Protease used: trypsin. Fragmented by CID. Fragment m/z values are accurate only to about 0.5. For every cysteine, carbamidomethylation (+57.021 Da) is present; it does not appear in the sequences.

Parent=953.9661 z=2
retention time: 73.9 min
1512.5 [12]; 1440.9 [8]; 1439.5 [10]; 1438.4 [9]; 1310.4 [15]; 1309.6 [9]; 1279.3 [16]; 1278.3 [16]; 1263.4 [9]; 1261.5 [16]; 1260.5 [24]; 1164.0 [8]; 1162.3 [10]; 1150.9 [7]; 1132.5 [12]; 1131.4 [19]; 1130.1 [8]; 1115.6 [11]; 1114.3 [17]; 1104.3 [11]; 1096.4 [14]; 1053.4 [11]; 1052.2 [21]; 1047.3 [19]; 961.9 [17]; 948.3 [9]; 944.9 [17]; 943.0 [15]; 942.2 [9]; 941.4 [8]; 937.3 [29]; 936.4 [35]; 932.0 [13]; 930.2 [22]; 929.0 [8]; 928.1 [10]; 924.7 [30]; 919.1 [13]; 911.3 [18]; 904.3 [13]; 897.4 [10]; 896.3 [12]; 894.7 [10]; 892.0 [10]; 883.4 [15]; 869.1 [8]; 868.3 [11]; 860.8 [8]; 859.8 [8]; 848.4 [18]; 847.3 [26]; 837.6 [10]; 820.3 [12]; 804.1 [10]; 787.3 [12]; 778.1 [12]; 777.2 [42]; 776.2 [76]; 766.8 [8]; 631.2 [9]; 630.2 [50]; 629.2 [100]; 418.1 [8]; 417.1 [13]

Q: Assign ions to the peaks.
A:
y5: 629.2
y6: 776.2
y5 isotope: 630.2
y6 isotope: 777.2
y7: 847.3
b12-H2O: 1260.5
y9: 1047.3
b11: 1131.4
y7 isotope: 848.4
precursor-H2O^2: 944.9
b11-NH3: 1114.3
y3: 417.1
b11 isotope: 1132.5
y15^2: 868.3
y12 isotope: 1439.5
y11: 1309.6
y12: 1438.4
y8: 948.3
b9-H2O: 941.4

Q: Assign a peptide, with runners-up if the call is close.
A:
  NGPSLEFDVTAFPDEIR (0.99)

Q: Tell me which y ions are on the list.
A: y3, y5, y6, y7, y8, y9, y11, y12 and y15.

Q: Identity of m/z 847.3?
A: m/z 847.3 corresponds to y7, i.e. the last 7 residues (AFPDEIR), charge 1+.

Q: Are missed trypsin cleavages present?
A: Zero.